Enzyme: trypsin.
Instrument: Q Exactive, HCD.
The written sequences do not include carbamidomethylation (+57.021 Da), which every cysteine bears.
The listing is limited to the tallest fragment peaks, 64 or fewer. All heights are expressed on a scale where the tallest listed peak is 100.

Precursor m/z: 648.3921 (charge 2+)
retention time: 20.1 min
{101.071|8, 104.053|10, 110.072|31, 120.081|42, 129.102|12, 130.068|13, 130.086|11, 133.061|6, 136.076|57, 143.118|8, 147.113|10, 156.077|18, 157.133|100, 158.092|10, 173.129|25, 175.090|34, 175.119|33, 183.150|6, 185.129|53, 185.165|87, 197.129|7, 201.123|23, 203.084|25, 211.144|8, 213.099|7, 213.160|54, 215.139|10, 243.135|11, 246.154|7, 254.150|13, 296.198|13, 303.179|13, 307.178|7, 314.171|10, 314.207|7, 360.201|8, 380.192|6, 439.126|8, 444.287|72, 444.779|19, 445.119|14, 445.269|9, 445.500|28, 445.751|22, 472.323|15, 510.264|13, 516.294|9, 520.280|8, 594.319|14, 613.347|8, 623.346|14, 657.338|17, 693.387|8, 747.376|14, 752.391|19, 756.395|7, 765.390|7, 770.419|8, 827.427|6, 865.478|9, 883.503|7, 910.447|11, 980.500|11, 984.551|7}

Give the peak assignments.
y1+ +K = 147.113, y4+ +EMI = 520.280, y5+ +H = 657.338, y6+ +L = 770.419, y7+ +L = 883.503, y8+ +T = 984.551, b2+ +VL = 213.160, y1-H2O+ = 129.102, y1-NH3+ = 130.086, a2+ = 185.165, int(LVT-H2O) = 296.198, int(LVT) = 314.207, int(LHE) = 380.192, Imm-M = 104.053, Imm-H = 110.072

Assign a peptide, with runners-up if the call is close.
VLVTLLHEMIK
Certainty: very high

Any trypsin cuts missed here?
No missed sites.

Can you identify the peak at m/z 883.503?
Peak at m/z 883.503, assigned y7+: the last 7 residues (LLHEMIK), charge 1+.

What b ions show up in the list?
b2.

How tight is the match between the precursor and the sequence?
Since the calculated m/z is 648.3914, the error works out to +1.1 ppm.